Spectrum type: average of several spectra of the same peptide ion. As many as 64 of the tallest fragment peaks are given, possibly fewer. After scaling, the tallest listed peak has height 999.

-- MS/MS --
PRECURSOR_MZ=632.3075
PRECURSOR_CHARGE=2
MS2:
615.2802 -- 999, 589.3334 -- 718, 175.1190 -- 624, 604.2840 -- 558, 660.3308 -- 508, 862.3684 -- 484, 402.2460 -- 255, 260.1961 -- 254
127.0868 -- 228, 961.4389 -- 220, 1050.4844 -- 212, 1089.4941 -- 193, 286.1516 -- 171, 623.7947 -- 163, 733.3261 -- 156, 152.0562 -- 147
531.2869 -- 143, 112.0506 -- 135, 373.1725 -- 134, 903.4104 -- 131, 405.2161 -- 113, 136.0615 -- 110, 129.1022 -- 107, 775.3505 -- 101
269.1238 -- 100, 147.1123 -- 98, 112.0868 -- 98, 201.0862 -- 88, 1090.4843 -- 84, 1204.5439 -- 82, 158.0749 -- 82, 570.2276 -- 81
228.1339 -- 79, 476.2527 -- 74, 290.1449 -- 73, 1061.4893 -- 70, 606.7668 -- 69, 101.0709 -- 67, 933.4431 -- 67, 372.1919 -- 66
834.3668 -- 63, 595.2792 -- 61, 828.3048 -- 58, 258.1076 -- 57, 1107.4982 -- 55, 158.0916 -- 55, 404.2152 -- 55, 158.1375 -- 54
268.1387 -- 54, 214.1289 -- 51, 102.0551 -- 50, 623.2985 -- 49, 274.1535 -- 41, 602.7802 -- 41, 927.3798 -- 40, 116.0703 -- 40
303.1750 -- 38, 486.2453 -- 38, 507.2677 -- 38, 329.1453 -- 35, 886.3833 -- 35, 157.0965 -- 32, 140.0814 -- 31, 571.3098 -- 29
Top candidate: (cam)-RFQDEEVQR [99%]
Modifications: carbamidomethylation on the N-terminus
Calculated monoisotopic mass: 1262.6004 Da
Organism: Escherichia coli
Assigned peaks: imm Q at 101.0709 | imm E at 102.0551 | imm R-17 at 112.0868 | y1-17 at 158.0916 | y1 at 175.1190 | b1 at 214.1289 | internal-VQ at 228.1339 | y2-17 at 286.1516 | y2 at 303.1750 | y3 at 402.2460 | y4 at 531.2869 | b4 at 604.2840 | prec-18^2 at 623.2985 | prec-17^2 at 623.7947 | y5 at 660.3308 | b5 at 733.3261 | y6 at 775.3505 | a6 at 834.3668 | b6 at 862.3684 | y7-17 at 886.3833 | y7 at 903.4104 | a7 at 933.4431 | b7 at 961.4389 | y8 at 1050.4844 | a8 at 1061.4893 | b8 at 1089.4941 | b8 isotope at 1090.4843

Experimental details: The specimen is from Escherichia coli. MS2 fragmentation method: HCD.